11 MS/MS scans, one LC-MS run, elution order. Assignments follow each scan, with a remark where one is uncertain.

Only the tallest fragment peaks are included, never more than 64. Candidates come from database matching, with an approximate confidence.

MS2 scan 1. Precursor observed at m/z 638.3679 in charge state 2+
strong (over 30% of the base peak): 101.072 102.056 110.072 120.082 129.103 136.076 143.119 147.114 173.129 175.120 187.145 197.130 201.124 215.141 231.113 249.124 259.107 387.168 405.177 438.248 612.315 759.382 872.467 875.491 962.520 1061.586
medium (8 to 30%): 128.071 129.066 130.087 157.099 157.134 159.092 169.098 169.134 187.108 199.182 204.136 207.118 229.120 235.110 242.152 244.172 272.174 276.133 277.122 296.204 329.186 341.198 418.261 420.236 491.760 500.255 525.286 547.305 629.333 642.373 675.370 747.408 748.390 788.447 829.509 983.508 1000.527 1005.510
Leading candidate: LTVSSLQE(+14.02)SGLK [55%]
Peak labels: 101.072 Imm-Q | 129.103 y1-H2O | 962.520 y9 | 872.467 b8 | 438.248 y8^2 | 147.114 y1 | 197.130 b2-H2O | 215.141 b2 | 187.145 a2 | 875.491 y8 | 1061.586 y10 | 130.087 y1-NH3 | 788.447 y7 | 675.370 y6 | 547.305 y5 | 329.186 y6-H2O^2

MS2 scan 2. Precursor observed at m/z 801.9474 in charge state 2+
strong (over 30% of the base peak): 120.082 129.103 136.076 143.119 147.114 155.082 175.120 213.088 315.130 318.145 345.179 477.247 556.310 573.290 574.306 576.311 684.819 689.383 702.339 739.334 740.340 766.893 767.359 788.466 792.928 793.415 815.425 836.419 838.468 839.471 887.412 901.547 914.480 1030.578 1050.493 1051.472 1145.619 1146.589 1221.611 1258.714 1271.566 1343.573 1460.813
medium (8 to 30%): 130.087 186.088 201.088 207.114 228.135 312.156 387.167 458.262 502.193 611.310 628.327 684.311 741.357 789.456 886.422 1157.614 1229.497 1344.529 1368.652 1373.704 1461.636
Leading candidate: K(+14.02)SDIDEIVLVGGSTR [65%] or KSD(+14.02)IDEIVLVGGSTR [25%]
The peaks do not settle the modification site.
Species: Homo sapiens
Peak labels for the first candidate: 345.179 b3 | 1030.578 y10 | 573.290 b5 | 793.415 precursor-NH3^2 | 175.120 y1 | 689.383 y7 | 792.928 precursor-H2O^2 | 788.466 y8 | 1145.619 y11 | 477.247 y5 | 1258.714 y12 | 576.311 y6 | 702.339 b6 | 914.480 b8 | 901.547 y9 | 815.425 b7 | 1373.704 y13 | 458.262 b4 | 684.311 b6-H2O

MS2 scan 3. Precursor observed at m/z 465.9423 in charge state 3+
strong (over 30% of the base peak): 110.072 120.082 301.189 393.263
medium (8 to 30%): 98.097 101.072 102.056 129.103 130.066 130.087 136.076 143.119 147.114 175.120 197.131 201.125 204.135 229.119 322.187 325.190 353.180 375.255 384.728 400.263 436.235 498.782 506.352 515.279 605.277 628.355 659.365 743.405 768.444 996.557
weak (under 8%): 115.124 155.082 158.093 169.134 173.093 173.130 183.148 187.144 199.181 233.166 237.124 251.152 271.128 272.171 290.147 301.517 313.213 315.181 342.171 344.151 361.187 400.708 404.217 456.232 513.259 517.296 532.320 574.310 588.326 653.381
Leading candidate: K(+14.02)IHLFDIDVPGK [90%]
Theoretical neutral mass: 1394.7922 Da
Intensity explained: 61%
Species: Homo sapiens
Order not fixed by the main ion series: K1-H3
Peak labels: 120.082 Imm-F | 301.189 y3 | 393.263 b3 | 110.072 Imm-H | 129.103 y1-H2O | 147.114 y1 | 201.125 int DI-CO | 384.728 b6^2 | 204.135 y2 | 506.352 b4 | 768.444 b6 | 130.087 y1-NH3 | 197.131 b3^2 | 498.782 b8^2 | 375.255 b3-H2O | 515.279 y5 | 400.263 y4 | 229.119 int DI | 996.557 b8 | 743.405 y7 | 628.355 y6 | 588.326 b10-NH3^2 | 251.152 int IH | 115.124 a1 | 155.082 int PG

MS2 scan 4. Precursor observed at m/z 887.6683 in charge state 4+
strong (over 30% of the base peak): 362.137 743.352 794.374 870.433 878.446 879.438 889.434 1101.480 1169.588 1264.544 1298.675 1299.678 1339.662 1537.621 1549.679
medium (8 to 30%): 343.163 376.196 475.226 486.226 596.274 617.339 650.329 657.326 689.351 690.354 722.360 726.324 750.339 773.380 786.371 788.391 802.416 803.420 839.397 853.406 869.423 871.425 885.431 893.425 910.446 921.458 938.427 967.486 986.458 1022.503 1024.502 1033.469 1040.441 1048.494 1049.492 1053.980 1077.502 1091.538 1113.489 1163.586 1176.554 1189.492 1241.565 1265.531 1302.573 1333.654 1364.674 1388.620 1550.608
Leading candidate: no peptide assigned

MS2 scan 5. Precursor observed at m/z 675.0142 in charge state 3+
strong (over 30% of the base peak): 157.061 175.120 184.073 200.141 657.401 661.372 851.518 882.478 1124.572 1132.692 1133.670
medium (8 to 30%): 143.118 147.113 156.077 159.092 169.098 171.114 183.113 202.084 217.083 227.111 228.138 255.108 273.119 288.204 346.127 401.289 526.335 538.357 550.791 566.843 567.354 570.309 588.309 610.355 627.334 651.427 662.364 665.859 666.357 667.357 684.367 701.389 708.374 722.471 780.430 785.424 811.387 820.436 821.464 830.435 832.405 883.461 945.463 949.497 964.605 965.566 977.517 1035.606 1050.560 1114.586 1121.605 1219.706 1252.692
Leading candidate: (+57.02)-GSAADSEESPAIEAIHLLR [75%]
Peak labels: 1132.692 y10 | 851.518 y7 | 175.120 y1 | 184.073 b2-H2O | 255.108 b3-H2O | 566.843 y10^2 | 1219.706 y11 | 722.471 y6 | 964.605 y8 | 273.119 b3 | 202.084 b2 | 666.357 y12-NH3^2 | 288.204 y2 | 401.289 y3 | 610.355 y11^2 | 651.427 y5 | 346.127 int SEE

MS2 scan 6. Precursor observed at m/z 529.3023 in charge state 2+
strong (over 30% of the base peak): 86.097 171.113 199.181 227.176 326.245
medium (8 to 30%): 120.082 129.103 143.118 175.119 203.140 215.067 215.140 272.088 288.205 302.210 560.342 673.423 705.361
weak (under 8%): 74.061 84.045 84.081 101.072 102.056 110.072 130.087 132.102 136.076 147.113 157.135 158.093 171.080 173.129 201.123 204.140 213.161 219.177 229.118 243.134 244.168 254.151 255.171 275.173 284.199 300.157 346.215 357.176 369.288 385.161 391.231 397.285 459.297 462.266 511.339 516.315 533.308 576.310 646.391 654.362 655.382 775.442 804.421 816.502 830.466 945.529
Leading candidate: (+27.99)-EGGLLTLAGAK [90%]
Theoretical neutral mass: 1056.5815 Da
Intensity explained: 34%
Species: Homo sapiens
Order not fixed by the main ion series: E1-G2, G9-A10
Peak labels: 86.097 Imm-L/I | 272.088 b3 | 673.423 y7 | 560.342 y6 | 129.103 y1-H2O | 215.067 b2 | 284.199 int GLL | 84.081 Imm-K-NH3 | 201.123 y2-NH3 | 147.113 y1 | 346.215 y4 | 84.045 Imm-E-H2O | 74.061 Imm-T | 102.056 Imm-E | 130.087 y1-NH3 | 275.173 y3 | 459.297 y5

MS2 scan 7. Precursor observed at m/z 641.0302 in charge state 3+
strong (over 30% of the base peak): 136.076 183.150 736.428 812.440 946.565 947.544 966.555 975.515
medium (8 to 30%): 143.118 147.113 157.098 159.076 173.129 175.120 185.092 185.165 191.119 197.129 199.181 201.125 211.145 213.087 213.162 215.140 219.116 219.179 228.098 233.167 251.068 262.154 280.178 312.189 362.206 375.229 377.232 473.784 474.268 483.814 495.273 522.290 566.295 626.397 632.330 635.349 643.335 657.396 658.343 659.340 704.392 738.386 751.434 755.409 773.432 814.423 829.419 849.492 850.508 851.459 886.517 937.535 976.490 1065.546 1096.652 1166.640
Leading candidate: K(+14.02)HSQFIGYPITLFVEK [90%]
Theoretical neutral mass: 1920.0509 Da
Intensity explained: 36%
Order not fixed by the main ion series: K1-H2, S3-Q4, F5-I6, T11-L12, V14-E15
Peak labels: 136.076 Imm-Y | 812.440 b7 | 946.565 y8 | 736.428 y6 | 975.515 b8 | 147.113 y1 | 473.784 y8^2 | 522.290 y4 | 849.492 y7 | 755.409 b6 | 495.273 b4 | 635.349 precursor-NH3^3 | 362.206 int TLF | 1166.640 y10 | 375.229 y3 | 280.178 b2 | 738.386 b6-NH3

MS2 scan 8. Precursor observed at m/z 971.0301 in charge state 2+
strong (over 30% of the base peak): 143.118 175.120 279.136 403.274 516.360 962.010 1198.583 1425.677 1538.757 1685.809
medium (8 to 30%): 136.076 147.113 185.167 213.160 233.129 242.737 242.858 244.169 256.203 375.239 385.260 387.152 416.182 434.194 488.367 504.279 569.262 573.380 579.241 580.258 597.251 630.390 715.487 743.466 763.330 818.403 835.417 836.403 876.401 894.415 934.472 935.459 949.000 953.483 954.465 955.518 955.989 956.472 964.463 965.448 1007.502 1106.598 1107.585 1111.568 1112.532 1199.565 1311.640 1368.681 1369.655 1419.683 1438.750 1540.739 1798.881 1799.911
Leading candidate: K(+14.02)LFIGGLSFETTEESLR [90%]
Theoretical neutral mass: 1940.0255 Da
Intensity explained: 41%
Species: Homo sapiens
Order not fixed by the main ion series: K1-L2, L7-F9, T11-E13, S15-L16
Peak labels: 1425.677 y13 | 1685.809 y15 | 175.120 y1 | 1538.757 y14 | 962.010 precursor-H2O^2 | 403.274 b3 | 516.360 b4 | 1368.681 y12 | 504.279 y4 | 256.203 b2 | 375.239 y3 | 835.417 y7 | 964.463 y8 | 1311.640 y11 | 385.260 b3-H2O | 630.390 b6 | 573.380 b5 | 818.403 y7-NH3

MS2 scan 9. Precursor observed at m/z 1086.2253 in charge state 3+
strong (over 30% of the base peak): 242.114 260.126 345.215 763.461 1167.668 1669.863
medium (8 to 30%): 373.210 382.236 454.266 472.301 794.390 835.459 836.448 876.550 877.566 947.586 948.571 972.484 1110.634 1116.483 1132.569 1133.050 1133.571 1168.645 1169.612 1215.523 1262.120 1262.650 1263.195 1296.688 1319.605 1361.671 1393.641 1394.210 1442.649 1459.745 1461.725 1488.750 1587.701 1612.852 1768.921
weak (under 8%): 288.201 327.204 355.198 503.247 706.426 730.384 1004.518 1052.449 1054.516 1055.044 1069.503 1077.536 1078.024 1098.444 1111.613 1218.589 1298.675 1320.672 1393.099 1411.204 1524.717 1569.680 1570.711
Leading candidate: TTGIVM(+15.99)DSGDGVTHTVPIYEGYALPH(+57.02)AILR [35%]
Peak labels: 763.461 y6 | 1167.668 y10 | 345.215 a4 | 242.114 b3-H2O | 260.126 b3 | 1459.745 y12 | 373.210 b4 | 835.459 y14^2 | 876.550 y7 | 947.586 y8 | 1296.688 y11 | 1587.701 b16 | 382.236 y6^2 | 1110.634 y9 | 454.266 b5-H2O | 730.384 y12^2 | 288.201 y2 | 355.198 b4-H2O

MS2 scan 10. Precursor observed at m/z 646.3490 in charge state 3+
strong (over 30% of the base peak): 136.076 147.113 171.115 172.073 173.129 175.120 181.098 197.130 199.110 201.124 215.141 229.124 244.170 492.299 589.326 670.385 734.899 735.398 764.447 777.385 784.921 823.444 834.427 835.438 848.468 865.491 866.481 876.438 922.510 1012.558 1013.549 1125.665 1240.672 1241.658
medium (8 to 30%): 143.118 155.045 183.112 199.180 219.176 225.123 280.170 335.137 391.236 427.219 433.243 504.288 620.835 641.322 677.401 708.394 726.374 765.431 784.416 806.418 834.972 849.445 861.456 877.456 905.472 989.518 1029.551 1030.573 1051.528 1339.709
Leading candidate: GNPTVEVDLFTSK(+57.02)GLFR [75%]
Peak labels: 865.491 y7 | 1012.558 y8 | 492.299 y4 | 764.447 y6 | 1240.672 y10 | 589.326 y15^3 | 175.120 y1 | 670.385 y11^2 | 848.468 y7-NH3 | 735.398 y12^2 M+1 | 734.899 y12^2 | 784.921 y13^2 M+1 | 172.073 b2 | 784.416 y13^2 | 726.374 y12-NH3^2 | 620.835 y10^2 | 155.045 b2-NH3 | 677.401 y5 | 433.243 y7^2 | 427.219 int PTVE

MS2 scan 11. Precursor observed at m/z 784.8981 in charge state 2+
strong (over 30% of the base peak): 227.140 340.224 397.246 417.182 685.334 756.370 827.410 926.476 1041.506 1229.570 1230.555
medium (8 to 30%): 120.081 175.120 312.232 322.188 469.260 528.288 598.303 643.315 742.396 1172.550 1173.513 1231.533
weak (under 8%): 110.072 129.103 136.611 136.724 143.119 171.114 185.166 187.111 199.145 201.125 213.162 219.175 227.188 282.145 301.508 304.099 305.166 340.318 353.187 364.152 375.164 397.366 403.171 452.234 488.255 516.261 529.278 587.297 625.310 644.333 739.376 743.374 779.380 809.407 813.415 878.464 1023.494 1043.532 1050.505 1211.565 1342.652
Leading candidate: (+27.99)-VVIGMDVAASEFFR [90%]
Theoretical neutral mass: 1567.7705 Da
Intensity explained: 82%
Species: Homo sapiens
Order not fixed by the main ion series: V1-V2
Peak labels: 1229.570 y11 | 827.410 y7 | 397.246 b4 | 340.224 b3 | 1041.506 y9 | 756.370 y6 | 227.140 b2 | 926.476 y8 | 685.334 y5 | 417.182 int IGMD | 1172.550 y10 | 469.260 y3 | 175.120 y1 | 312.232 a3 | 598.303 y4 | 120.081 Imm-F | 528.288 b5 | 643.315 b6 | 322.188 y2 | 171.114 int IG | 1342.652 y12 | 199.145 a2 | 304.099 int GMD | 625.310 b6-H2O | 1211.565 y11-H2O | 185.166 int VI-CO | 813.415 b8 | 213.162 int VI | 143.119 int IG-CO | 1023.494 y9-H2O | 305.166 y2-NH3 | 452.234 y3-NH3 | 364.152 int SEF

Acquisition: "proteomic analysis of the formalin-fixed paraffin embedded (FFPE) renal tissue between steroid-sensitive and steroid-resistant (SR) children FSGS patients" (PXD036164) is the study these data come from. Species of origin: Homo sapiens. Sample details: material: kidney biopsy, formalin-fixed paraffin-embedded; clinical group: focal segmental glomerulosclerosis (children). The digesting enzyme was trypsin. The instrument was Q Exactive HF, and the fragmentation method was HCD.